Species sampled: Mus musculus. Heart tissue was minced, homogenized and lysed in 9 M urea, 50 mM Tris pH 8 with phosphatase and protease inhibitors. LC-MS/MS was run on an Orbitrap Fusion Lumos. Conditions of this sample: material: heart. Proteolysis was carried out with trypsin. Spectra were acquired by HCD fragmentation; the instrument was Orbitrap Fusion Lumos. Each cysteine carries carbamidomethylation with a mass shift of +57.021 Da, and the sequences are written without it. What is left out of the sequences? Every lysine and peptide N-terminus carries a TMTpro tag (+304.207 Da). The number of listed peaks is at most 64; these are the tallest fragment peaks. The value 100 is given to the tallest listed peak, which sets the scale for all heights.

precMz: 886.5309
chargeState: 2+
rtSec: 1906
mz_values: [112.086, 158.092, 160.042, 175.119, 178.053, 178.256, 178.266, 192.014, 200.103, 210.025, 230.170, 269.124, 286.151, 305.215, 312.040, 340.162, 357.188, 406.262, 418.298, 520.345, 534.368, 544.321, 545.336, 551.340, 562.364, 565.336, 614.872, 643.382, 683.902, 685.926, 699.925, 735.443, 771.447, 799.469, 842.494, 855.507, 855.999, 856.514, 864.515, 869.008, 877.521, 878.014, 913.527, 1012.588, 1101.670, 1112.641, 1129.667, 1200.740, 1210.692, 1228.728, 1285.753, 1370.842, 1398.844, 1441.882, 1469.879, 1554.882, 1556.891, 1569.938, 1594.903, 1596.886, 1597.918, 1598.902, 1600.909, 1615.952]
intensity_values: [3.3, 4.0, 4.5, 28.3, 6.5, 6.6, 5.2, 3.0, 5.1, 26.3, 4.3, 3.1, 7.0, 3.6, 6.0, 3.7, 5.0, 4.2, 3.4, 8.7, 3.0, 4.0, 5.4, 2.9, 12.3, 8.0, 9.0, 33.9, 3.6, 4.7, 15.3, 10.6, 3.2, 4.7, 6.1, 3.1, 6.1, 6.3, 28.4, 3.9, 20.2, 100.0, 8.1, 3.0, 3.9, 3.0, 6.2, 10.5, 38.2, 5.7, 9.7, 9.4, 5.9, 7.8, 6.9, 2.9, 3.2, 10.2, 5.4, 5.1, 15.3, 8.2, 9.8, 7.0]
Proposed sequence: TRPTVAAGAVGLAQR [very strong, 99%]
Mods: only the fixed ones | Share of listed intensity explained: 71% | Backbone bonds with an ion: 12 of 14 | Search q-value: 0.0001 | Protein's organism: Mus musculus | Precursor neutral mass: 1771.047 Da | Residues whose order the peaks leave open: P3-T4, G8-A9
Identified fragments: 175.119: y1; 544.321: y5; 643.382: y6; 771.447: y8; 842.494: y9; 913.527: y10; 1012.588: y11; 1210.692: y13; 683.902: y14++; 406.262: b1; 562.364: b2; 1129.667: b9; 565.336: b9++; 1228.728: b10; 614.872: b10++; 1285.753: b11; 1398.844: b12; 699.925: b12++; 1469.879: b13; 735.443: b13++; 1597.918: b14; 799.469: b14++; 158.092: y1-NH3; 286.151: y2-NH3; 357.188: y3-NH3; 545.336: b2-NH3; 1112.641: b9-NH3; 534.368: a2; 1101.670: a9; 1200.740: a10; 1370.842: a12; 1441.882: a13; 1569.938: a14; 877.521: precursor-H2O++; 878.014: precursor-NH3++; 200.103: int. AQ; 112.086: imm(R-NH3); 305.215: intact tag